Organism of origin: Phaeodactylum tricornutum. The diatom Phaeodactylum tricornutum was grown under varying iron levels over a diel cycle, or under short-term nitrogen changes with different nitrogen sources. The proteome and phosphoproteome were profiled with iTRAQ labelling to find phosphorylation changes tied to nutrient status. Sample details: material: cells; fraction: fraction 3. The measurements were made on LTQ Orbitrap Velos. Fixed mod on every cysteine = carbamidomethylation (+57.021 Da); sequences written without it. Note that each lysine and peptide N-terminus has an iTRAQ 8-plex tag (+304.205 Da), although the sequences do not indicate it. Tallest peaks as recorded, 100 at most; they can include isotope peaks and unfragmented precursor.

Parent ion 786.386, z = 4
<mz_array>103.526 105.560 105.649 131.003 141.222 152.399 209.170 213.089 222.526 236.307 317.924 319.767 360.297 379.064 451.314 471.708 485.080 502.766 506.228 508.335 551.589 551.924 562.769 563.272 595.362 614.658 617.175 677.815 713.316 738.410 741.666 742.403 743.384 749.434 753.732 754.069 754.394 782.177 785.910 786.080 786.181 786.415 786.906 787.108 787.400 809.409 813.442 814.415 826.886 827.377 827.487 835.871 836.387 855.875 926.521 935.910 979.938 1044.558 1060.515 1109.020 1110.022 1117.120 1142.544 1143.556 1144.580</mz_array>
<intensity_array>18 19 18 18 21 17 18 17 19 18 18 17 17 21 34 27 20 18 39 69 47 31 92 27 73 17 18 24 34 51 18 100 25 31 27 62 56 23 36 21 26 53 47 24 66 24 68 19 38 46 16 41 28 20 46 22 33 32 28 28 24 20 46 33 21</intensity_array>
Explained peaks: 213.089 -> internal-PD; 451.314 -> y1; 471.708 -> b5^2; 506.228 -> b6-H2O^2; 508.335 -> y2; 562.769 -> b7-H2O^2; 563.272 -> b7-H2O^2 13C; 595.362 -> y3; 677.815 -> b9^2; 713.316 -> b10^2; 742.403 -> y4; 749.434 -> y5-CH4SO; 809.409 -> b4-H2O; 813.442 -> y5; 826.886 -> b13-H2O^2; 827.377 -> b4; 835.871 -> b13^2; 836.387 -> b13^2 13C; 926.521 -> y6; 935.910 -> b15-H2O^2; 979.938 -> b16-NH3^2; 1044.558 -> b7-H3PO4; 1109.020 -> b18^2; 1142.544 -> b7; 1143.556 -> b7 13C
Best candidate: RAQS[+79.9663]DSIPDATSGMSSLQLAM[+15.9949]SGK (tentative); alternatively RAQSDS[+79.9663]IPDATSGMSSLQLAM[+15.9949]SGK (tentative)
The fragments leave the site open.